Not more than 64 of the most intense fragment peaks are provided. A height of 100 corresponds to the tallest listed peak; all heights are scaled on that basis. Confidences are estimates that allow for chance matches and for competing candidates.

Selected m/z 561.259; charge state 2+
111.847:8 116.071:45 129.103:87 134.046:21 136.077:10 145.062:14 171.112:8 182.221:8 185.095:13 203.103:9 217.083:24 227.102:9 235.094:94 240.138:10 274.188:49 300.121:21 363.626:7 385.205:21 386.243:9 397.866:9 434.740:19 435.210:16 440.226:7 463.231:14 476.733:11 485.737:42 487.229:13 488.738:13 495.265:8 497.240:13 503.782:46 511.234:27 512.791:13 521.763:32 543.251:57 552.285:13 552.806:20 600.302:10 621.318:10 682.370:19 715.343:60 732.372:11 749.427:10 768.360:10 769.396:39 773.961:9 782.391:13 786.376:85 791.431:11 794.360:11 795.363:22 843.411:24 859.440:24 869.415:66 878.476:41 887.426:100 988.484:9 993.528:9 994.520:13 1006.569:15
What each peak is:
134.046 y_1
145.062 b_2
217.083 y_2-H2O
235.094 y_2
435.210 b_9-H2O²⁺
485.737 b_10-H2O²⁺
487.229 b_5
715.343 b_7
768.360 b_8-H2O
786.376 b_8
869.415 b_9-H2O
887.426 b_9
988.484 b_10
Proposed sequence: SGGERIDATTD
Reliability: almost certain
Formula: C43H72N14O21
Backbone bonds with an ion: 6 of 10
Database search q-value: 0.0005
Source protein: Electron transfer flavoprotein small subunit (DEACI_2541, A0A8S0WZA0)
Residues: 238-248
Taxon: Acididesulfobacillus acetoxydans
Observed mass: 1120.503 Da
Peptide ends: one end was not made by the enzyme

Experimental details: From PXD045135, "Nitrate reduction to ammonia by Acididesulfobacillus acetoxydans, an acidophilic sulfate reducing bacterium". Sample origin: Acididesulfobacillus acetoxydans. Sample conditions: strain: DSM 29876; material: cells; medium: anoxic basal medium with glycerol and yeast extract; time: mid-exponential phase; treatment: nitrate as electron acceptor (20 mM nitrate). Protease used: trypsin. Acquisition details: instrument Orbitrap Exploris 480, fragmentation HCD.